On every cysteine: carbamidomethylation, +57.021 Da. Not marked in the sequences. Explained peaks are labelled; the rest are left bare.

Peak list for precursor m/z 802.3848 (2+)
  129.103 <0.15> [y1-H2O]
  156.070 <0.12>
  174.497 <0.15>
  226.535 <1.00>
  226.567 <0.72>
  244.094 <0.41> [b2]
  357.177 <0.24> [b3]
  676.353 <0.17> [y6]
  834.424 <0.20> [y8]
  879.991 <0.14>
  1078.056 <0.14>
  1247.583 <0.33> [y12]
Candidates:
* QDLPNAMSAAEITDK (very likely)
Modified residues: none | Molecular formula: C66H110N18O26S | Explained intensity: 40% | Measured neutral mass: 1602.755 Da | Order not fixed by the main ion series: Q1-D2, P4-M7, S8-A9, A10-K15

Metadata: The origin of the sample is Fomitopsis pinicola. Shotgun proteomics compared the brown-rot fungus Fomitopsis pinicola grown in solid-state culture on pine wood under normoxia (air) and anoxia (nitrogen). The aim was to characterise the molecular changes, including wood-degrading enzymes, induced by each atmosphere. The peptides result from digestion with trypsin. Data were collected on Orbitrap Exploris 480.